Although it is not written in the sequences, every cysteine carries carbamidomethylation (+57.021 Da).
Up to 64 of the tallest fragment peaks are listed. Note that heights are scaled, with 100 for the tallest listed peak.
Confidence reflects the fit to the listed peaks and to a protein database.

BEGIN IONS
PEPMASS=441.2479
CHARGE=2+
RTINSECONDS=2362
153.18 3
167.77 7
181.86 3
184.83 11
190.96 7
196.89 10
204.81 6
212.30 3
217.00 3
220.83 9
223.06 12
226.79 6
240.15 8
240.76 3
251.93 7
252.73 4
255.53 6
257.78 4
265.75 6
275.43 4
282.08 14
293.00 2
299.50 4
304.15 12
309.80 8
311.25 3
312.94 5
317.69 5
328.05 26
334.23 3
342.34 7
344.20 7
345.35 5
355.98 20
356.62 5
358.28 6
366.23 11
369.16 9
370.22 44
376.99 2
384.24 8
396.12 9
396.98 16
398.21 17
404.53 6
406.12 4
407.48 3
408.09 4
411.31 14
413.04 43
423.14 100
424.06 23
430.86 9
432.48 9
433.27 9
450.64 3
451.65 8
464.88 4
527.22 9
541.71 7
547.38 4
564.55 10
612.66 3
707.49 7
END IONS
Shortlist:
1. FGLIFER (confidence 0.90)
Calculated monoisotopic mass: 880.4807 Da
Precursor error: +0.6 ppm
Explained intensity: 6%
Cleavages seen: 3 of 6
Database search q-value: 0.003
Protein match: DNA polymerase III subunit alpha (Amuc_0374, B2UNA1)
Order not shown by the fragments: F1-L3, I4-F5
Annotation:
m/z 304.15: y2
m/z 564.55: y4
m/z 707.49: b6
m/z 547.38: y4-17
m/z 432.48: p-18^2

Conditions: Organism(s): Akkermansia muciniphila ATCC BAA-835. Cell pellets lysed in SDS/DTT buffer by sonication; 40 µg protein run on a Bis-Tris gel, each lane cut into 3 slices, in-gel trypsin digestion; nLC-MS/MS on LTQ-Orbitrap XL, MaxQuant label-free quantification. Sample details: strain: Muc T (ATCC BAA-835); material: cells; genotype: wild type; medium: basal medium with 0.5% purified mucin; time: 15 h. Enzyme: trypsin. The data were collected using CID fragmentation. Fragment tolerance: 0.5 m/z.